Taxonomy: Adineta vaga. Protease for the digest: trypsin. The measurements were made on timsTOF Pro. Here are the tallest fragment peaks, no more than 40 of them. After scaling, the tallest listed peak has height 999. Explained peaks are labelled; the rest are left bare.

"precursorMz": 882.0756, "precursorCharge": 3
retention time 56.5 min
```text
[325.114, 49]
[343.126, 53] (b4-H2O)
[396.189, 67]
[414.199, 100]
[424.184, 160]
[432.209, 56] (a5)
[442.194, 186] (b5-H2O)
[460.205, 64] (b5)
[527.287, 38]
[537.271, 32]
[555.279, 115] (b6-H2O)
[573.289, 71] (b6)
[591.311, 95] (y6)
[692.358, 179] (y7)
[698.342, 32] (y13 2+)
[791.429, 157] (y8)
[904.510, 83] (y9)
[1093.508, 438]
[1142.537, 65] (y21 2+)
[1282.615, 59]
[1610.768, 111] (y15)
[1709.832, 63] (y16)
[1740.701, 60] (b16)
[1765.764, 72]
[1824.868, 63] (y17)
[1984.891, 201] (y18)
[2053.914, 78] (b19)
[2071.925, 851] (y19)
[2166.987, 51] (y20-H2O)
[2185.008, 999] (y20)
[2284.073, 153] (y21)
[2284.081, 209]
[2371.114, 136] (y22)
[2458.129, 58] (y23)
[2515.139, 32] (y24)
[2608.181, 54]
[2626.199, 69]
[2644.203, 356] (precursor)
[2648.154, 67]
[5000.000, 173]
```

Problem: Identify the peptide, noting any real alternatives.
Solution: EGSSVLSC(cam)DVSQDDNFIVTGSGDKK, 99%

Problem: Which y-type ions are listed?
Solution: y6, y7, y8, y9, y13, y15, y16, y17, y18, y19, y20, y21, y22, y23 and y24.

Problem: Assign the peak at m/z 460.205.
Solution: That peak, m/z 460.205, is b5: the first 5 residues (EGSSV), charge 1+.

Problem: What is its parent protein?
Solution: Groucho/TLE N-terminal Q-rich domain-containing protein (EDS130_LOCUS3167, A0A813QKM1, Adineta ricciae), residues 762 to 786; it is shared, with other genes numbering 12.